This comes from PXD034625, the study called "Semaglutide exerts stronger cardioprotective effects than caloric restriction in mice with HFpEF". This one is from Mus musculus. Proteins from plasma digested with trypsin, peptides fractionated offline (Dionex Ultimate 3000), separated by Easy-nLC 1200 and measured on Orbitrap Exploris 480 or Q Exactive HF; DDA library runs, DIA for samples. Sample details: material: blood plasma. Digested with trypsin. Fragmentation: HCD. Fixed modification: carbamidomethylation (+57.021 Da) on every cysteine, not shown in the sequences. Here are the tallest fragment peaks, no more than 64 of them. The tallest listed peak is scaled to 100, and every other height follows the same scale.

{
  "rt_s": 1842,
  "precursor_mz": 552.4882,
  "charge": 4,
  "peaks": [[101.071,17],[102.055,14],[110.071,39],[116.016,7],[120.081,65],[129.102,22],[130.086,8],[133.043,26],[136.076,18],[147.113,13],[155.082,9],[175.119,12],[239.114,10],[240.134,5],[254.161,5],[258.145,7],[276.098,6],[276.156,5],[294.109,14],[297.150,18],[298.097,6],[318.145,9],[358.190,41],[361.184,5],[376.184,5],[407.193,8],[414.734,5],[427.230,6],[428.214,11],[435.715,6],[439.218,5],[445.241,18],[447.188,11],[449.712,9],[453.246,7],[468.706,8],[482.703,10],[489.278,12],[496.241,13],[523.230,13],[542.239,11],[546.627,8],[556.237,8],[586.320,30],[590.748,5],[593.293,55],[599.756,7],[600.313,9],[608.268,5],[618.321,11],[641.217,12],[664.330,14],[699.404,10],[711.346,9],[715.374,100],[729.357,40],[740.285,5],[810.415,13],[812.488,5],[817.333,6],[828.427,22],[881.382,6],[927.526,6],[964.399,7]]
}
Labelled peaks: y1 147.11, y2 276.16, y3 439.22, y4 496.24, y5 593.29, y5^2 297.15, y6 664.33, y8 881.38, b2 298.10, b6 817.33, b7 964.40, b7^2 482.70, b8^2 556.24, b9^2 599.76, y1-H2O 129.10, y1-NH3 130.09, y2-H2O 258.15, b9-H2O^2 590.75, internal-PGY 318.15, internal-PGYE 447.19, Q immonium 101.07, E immonium 102.06, H immonium 110.07, F immonium 120.08, C(cam) immonium 133.04, Y immonium 136.08
First choice: HCKFDEFFSQGCAPGYEK [confident, 99%]
Chemical formula: C98H135N25O30S2
Theoretical neutral mass: 2205.9248 Da
Cleavages seen: 12 of 17
Precursor neutral mass: 2205.924 Da
Cleavage: one end was not made by the enzyme